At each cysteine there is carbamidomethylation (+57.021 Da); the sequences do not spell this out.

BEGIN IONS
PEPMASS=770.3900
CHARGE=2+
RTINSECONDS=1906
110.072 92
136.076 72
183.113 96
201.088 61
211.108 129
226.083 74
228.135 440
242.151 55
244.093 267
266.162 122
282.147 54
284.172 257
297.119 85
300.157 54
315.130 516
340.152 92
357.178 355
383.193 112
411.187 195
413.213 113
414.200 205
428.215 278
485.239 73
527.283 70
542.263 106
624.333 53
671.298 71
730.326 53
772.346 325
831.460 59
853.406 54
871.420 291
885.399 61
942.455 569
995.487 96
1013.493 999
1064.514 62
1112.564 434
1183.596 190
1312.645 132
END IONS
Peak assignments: 284.172 = y_2 +HK, 413.213 = y_3 +E, 542.263 = y_4 +E, 671.298 = y_5 +E, 772.346 = y_6 +T, 871.420 = y_7 +V, 942.455 = y_8 +A, 1013.493 = y_9 +A, 1112.564 = y_10 +V, 1183.596 = y_11 +A, 1312.645 = y_12 +E, 228.135 = b_2 +IN, 357.178 = b_3 +E, 428.215 = b_4 +A, 527.283 = b_5 +V, 266.162 = y_2-H2O, 853.406 = y_7-H2O, 995.487 = y_9-H2O, 211.108 = b_2-NH3, 340.152 = b_3-NH3, 411.187 = b_4-NH3, 201.088 = internal EA, 226.083 = internal NE-H2O, 242.151 = internal AVA, 244.093 = internal NE, 282.147 = internal EAV-H2O, 297.119 = internal NEA-H2O, 300.157 = internal EAV, 315.130 = internal NEA, 414.200 = internal NEAV, 110.072 = imm. H
Match: INEAVAAVTEEEHK
Assignment confidence: almost certain
Runners-up: -
Modifications: none
Monoisotopic mass: 1538.7577 Da
Precursor error: +5.1 ppm
Explained intensity: 91%
Cleavages seen: 11 of 13
Source protein: Cytosolic non-specific dipeptidase (CNDP2, Q96KP4)
Position in protein: 262-275
Species: Homo sapiens
Observed mass: 1538.765 Da

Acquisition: Species: Homo sapiens. Precursors were fragmented using HCD.